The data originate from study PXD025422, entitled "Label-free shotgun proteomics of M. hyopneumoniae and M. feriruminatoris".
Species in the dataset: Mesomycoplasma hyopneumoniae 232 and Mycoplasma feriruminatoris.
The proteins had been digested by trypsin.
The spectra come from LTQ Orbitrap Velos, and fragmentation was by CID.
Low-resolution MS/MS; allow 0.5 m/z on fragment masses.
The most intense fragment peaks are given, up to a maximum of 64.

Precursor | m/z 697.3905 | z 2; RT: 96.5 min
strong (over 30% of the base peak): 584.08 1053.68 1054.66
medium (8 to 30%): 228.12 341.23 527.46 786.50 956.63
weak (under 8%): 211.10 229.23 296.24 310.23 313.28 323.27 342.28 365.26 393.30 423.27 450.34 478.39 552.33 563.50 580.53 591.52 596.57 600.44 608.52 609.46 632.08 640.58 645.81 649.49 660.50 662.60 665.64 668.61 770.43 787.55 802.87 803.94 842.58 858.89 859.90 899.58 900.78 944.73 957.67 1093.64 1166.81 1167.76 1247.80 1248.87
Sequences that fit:
1) LNLPGISFELYK - 99%
Backbone bonds with an ion: 5 of 11; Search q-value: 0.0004; Protein: Solute-binding protein family 5 domain-containing protein (mhp164, Q601N8); Position in protein: 81-92; Precursor neutral mass: 1392.766 Da; Residues whose order the peaks leave open: L1-N2, S7-K12
Fragment ions: 211.10 [b2-NH3], 228.12 [b2], 341.23 [b3], 527.46 [y9^2], 584.08 [y10^2], 591.52 [b6-NH3], 608.52 [b6], 609.46 [b6 13C], 786.50 [y6], 787.55 [y6 13C], 899.58 [y7], 900.78 [y7 13C], 956.63 [y8], 957.67 [y8 13C], 1053.68 [y9], 1054.66 [y9 13C], 1166.81 [y10], 1167.76 [y10 13C]